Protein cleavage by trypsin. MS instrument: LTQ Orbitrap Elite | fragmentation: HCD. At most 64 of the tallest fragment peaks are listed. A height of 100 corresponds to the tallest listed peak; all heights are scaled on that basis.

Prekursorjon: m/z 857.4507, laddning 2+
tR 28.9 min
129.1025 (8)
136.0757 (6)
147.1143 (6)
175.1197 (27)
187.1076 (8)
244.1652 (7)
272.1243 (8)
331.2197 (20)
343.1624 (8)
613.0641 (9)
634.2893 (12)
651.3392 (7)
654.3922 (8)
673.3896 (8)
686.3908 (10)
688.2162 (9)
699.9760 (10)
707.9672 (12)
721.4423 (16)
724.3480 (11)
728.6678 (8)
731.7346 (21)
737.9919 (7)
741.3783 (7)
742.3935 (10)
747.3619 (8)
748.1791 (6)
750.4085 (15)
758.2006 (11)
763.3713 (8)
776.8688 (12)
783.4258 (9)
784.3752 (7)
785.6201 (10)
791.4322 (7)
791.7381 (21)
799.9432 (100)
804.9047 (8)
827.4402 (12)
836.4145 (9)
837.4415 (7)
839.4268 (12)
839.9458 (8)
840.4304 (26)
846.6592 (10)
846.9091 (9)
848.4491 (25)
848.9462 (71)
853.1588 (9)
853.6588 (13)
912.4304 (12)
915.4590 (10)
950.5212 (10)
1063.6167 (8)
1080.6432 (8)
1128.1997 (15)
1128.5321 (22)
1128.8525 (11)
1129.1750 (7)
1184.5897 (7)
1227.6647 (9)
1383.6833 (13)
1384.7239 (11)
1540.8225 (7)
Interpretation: DVGAQYIIIGHSERR, probability 99%
Formula: C74H120N24O23; Theoretical neutral mass: 1712.8958 Da; Error: -5.2 ppm; Cleavages seen: 9 of 14; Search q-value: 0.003; Neutral mass: 1712.887 Da; Residues whose order the peaks leave open: Q5-Y6, G10-E13
Annotated peaks: 799.9432 [y14^2] | 848.9462 [precursor-NH3^2] | 175.1197 [y1] | 848.4491 [precursor-H2O^2] | 331.2197 [y2] | 750.4085 [y13^2] | 1383.6833 [b13] | 634.2893 [b6] | 724.3480 [y6-NH3] | 686.3908 [y11^2] | 950.5212 [y8-NH3] | 747.3619 [b7] | 343.1624 [b4] | 1063.6167 [y9-NH3] | 187.1076 [a2] | 1080.6432 [y9] | 272.1243 [b3] | 741.3783 [y6] | 791.4322 [y14-NH3^2] | 837.4415 [y7-NH3] | 136.0757 [Y immonium]